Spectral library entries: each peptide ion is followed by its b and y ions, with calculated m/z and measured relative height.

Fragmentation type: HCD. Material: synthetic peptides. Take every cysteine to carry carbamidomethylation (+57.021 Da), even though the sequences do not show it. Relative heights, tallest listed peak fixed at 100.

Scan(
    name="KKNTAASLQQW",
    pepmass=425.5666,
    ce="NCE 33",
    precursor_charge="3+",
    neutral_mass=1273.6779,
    data={129.102: (94, "b2++"), 186.124: (2, "b3++"), 205.097: (100, "y1"), 257.197: (10, "b2"), 272.166: (10, "b5++"), 307.685: (5, "b6++"), 333.156: (6, "y2"), 351.201: (15, "b7++"), 371.240: (4, "b3"), 407.743: (19, "b8++"), 471.772: (16, "b9++"), 472.288: (12, "b4"), 535.801: (5, "b10++"), 543.325: (14, "b5"), 573.799: (2, "y10++"), 574.298: (7, "y4"), 614.362: (15, "b6"), 701.394: (24, "b7"), 814.478: (21, "b8"), 942.537: (6, "b9")}
)

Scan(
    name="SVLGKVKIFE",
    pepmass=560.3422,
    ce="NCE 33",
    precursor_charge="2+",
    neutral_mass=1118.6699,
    data={148.060: (17, "y1"), 187.108: (100, "b2"), 295.129: (40, "y2"), 300.192: (11, "b3"), 357.213: (8, "b4"), 382.239: (7, "y6++"), 410.750: (11, "y7++"), 413.281: (10, "b8++"), 467.292: (88, "y8++"), 516.826: (10, "y9++"), 536.308: (24, "y4"), 584.377: (14, "b6"), 635.376: (21, "y5"), 712.472: (12, "b7"), 820.493: (84, "y7"), 825.556: (16, "b8"), 933.577: (83, "y8")}
)

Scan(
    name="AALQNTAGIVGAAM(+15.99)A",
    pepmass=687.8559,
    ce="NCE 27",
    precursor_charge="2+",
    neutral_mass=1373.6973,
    data={143.081: (6, "b2"), 237.090: (100, "y2"), 256.166: (16, "b3"), 308.127: (50, "y3"), 379.165: (10, "y4"), 384.224: (9, "b4"), 436.186: (47, "y5"), 498.267: (9, "b5"), 535.254: (58, "y6"), 599.315: (17, "b6"), 648.339: (6, "y7"), 670.352: (10, "b7"), 705.360: (11, "y8"), 727.373: (10, "b8"), 776.397: (7, "y9"), 840.457: (22, "b9"), 877.445: (4, "y10"), 939.526: (18, "b10"), 991.488: (3, "y11"), 996.547: (10, "b11"), 1067.584: (11, "b12"), 1138.621: (9, "b13")}
)

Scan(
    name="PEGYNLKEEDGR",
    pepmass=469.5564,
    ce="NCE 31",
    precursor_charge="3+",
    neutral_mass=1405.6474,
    data={175.119: (6, "y1"), 227.103: (20, "b2"), 232.140: (69, "y2"), 284.124: (5, "b3"), 347.167: (13, "y3"), 367.177: (11, "y6++"), 423.719: (6, "y7++"), 447.187: (8, "b4"), 466.230: (5, "b8++"), 476.210: (32, "y4"), 480.741: (14, "y8++"), 561.230: (17, "b5"), 562.273: (7, "y9++"), 588.264: (11, "b10++"), 590.783: (77, "y10++"), 605.253: (100, "y5"), 655.305: (82, "y11++"), 674.314: (14, "b6"), 733.348: (51, "y6"), 802.409: (3, "b7"), 846.432: (16, "y7"), 960.474: (8, "y8"), 1123.538: (2, "y9")}
)

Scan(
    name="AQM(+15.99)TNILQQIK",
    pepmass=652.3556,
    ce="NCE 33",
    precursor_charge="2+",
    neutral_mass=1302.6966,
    data={147.113: (37, "y1"), 200.103: (100, "b2"), 260.197: (25, "y2"), 347.138: (24, "b3"), 388.255: (30, "y3"), 448.186: (2, "b4"), 516.314: (41, "y4"), 552.808: (5, "y9++"), 562.229: (5, "b5"), 616.837: (3, "y10++"), 629.398: (79, "y5"), 675.313: (12, "b6"), 742.482: (26, "y6"), 788.397: (4, "b7"), 856.525: (32, "y7"), 916.456: (2, "b8"), 957.573: (49, "y8"), 1044.514: (3, "b9"), 1104.608: (39, "y9")}
)

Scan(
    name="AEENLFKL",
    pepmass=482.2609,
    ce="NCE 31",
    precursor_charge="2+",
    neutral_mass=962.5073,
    data={132.102: (27, "y1"), 201.087: (92, "b2"), 260.197: (100, "y2"), 330.130: (9, "b3"), 407.265: (46, "y3"), 444.173: (11, "b4"), 520.349: (19, "y4"), 557.257: (17, "b5"), 634.392: (22, "y5"), 763.435: (71, "y6"), 892.477: (18, "y7")}
)

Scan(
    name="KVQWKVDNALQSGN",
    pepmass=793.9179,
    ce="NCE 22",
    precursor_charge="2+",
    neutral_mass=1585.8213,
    data={133.061: (9, "y1"), 190.082: (5, "y2"), 228.171: (9, "b2"), 277.114: (21, "y3"), 356.229: (23, "b3"), 405.173: (49, "y4"), 518.257: (14, "y5"), 542.309: (16, "b4"), 589.294: (9, "y6"), 591.835: (7, "b10++"), 655.864: (100, "b11++"), 670.404: (19, "b5"), 680.336: (14, "y12++"), 699.380: (49, "b12++"), 703.337: (26, "y7"), 727.891: (67, "b13++"), 729.870: (12, "y13++"), 769.472: (26, "b6"), 818.364: (12, "y8"), 884.499: (33, "b7"), 917.432: (7, "y9"), 998.542: (9, "b8"), 1045.527: (12, "y10"), 1069.579: (19, "b9"), 1182.663: (51, "b10"), 1231.607: (12, "y11"), 1310.722: (16, "b11"), 1359.665: (9, "y12"), 1458.734: (5, "y13")}
)

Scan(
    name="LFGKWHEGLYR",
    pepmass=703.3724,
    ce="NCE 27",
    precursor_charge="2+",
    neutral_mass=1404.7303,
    data={175.119: (18, "y1"), 261.160: (11, "b2"), 318.181: (8, "b3"), 338.182: (11, "y2"), 446.276: (15, "b4"), 480.738: (8, "y7++"), 508.288: (25, "y4"), 544.785: (20, "y8++"), 573.296: (86, "y9++"), 632.355: (24, "b5"), 637.330: (28, "y5"), 646.830: (58, "y10++"), 769.414: (10, "b6"), 774.389: (65, "y6"), 898.457: (13, "b7"), 960.469: (100, "y7"), 1068.562: (3, "b9"), 1145.585: (35, "y9"), 1231.626: (4, "b10")}
)

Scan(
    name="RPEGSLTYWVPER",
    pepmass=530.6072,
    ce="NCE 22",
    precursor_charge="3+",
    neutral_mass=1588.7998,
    data={175.119: (4, "y1"), 201.111: (10, "y3++"), 250.645: (7, "y4++"), 304.162: (1, "y2"), 343.685: (12, "y5++"), 371.198: (13, "b7++"), 383.204: (2, "b3"), 401.214: (100, "y3"), 425.216: (14, "y6++"), 452.730: (9, "b8++"), 475.740: (2, "y7++"), 500.283: (51, "y4"), 527.257: (4, "b5"), 532.282: (4, "y8++"), 545.769: (31, "b9++"), 595.304: (13, "b10++"), 640.341: (16, "b6"), 686.362: (62, "y5"), 741.389: (38, "b7"), 849.425: (16, "y6"), 904.452: (48, "b8"), 950.473: (2, "y7"), 1090.532: (16, "b9"), 1189.600: (4, "b10")}
)